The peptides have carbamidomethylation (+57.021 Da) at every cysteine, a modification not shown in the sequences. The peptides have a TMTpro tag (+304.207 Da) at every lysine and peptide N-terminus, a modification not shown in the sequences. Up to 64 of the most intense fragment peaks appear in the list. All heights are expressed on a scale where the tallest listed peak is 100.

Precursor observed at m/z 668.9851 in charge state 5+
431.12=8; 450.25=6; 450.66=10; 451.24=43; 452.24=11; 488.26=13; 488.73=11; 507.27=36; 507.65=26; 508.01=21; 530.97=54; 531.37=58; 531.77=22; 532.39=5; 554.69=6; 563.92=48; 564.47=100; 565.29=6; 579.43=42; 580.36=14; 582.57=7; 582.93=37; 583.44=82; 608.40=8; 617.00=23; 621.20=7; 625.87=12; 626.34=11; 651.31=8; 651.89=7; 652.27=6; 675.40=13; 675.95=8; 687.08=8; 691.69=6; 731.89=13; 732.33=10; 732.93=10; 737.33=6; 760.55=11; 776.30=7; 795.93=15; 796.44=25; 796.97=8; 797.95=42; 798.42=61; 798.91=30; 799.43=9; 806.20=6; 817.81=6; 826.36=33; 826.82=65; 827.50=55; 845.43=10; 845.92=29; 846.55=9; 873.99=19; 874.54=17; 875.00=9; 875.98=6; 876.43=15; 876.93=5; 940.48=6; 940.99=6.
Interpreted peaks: y1 +K (451.24), y2 +Q (579.43), y12^2 (798.42), y13^2 +G (826.82), y14^2 +V (876.43), b8^2 (732.33), b9^2 +G (760.55), b12^2 +AVG (873.99), b7^2 or a4 (675.40), y1+i (452.24), y2+i (580.36)
Best match: LVADKDVLGAVGPLNSSVAESMQK, 90%
PTMs: only the fixed ones; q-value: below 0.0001; Measured neutral mass: 3339.889 Da; Order taken from the database: L1-L8, P13-M22

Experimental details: The biological source of the sample is Streptomyces formicae. Conditions of this sample: material: whole-cell biomass; medium: SFM agar; time: 5 days growth. The protein sample was treated with trypsin for digestion. Run on Orbitrap Eclipse, fragmented with CID. Fragment masses are of low resolution, good to about 0.5 m/z.